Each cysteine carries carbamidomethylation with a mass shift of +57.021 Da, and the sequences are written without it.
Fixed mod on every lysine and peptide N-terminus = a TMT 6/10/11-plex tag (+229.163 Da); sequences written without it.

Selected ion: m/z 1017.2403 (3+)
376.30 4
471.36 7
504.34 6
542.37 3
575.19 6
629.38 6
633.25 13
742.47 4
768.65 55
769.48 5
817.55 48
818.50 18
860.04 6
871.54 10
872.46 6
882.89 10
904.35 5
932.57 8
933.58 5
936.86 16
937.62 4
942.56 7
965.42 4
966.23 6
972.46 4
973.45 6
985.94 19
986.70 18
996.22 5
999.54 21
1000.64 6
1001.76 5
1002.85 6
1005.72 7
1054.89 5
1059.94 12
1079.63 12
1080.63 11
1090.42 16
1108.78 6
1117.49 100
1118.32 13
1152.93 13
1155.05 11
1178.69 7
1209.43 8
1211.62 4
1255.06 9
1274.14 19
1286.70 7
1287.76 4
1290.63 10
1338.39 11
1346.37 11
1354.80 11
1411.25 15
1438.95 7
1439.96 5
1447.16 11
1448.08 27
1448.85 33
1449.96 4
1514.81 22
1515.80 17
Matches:
1. LQASIEASQELDKVFDAIEQK [almost certain]
Chemical formula: C127[13C]12H228N29[15N]3O43
Backbone bonds with an ion: 16 of 20
Source protein: Inverted formin-2 (Inf2, Q0GNC1)
Position in protein: 902-922
Peak labels: y1 = 376.30 | b2 = 471.36 | y2 = 504.34 | b3 = 542.37 | b4 = 629.38 | y3 = 633.25 | b5 = 742.47 | y9++ = 768.65 | y5 = 817.55 | y5 13C = 818.50 | b6 = 871.54 | b6 13C = 872.46 | y11++ = 882.89 | y6 = 932.57 | y6 13C = 933.58 | b13++ = 936.86 | b7 = 942.56 | b14++ = 985.94 | y14++ = 1054.89 | b15++ = 1059.94 | y7 = 1079.63 | y15++ = 1090.42 | b16++ = 1117.49 | b17++ = 1152.93 | y16++ = 1155.05 | y8 = 1178.69 | b18++ = 1209.43 | y18++ = 1255.06 | b19++ = 1274.14 | b10 = 1286.70 | b10 13C = 1287.76 | y19++ = 1290.63 | b12 = 1514.81 | b12 13C = 1515.80

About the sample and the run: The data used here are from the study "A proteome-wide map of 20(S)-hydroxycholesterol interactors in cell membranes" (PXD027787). The sample was obtained from Mus musculus. A biotinylated, photoreactive chemoproteomics probe mimicking the osteogenic oxysterol 20(S)-hydroxycholesterol was used to map its protein interactors in membranes of living mouse fibroblasts. Probe pulldowns with competition by 20(S)-hydroxycholesterol and related sterols were quantified by TMT multiplexing or label-free analysis. Sample details: strain: NIH3T3; material: cell lysate; extract: biotinylated 20(S)-hydroxycholesterol probe pulldown; method: TMT6plex labelling, real-time search. The proteins were cleaved with trypsin. Fragmentation technique: CID. Fragment tolerance: 0.5 m/z.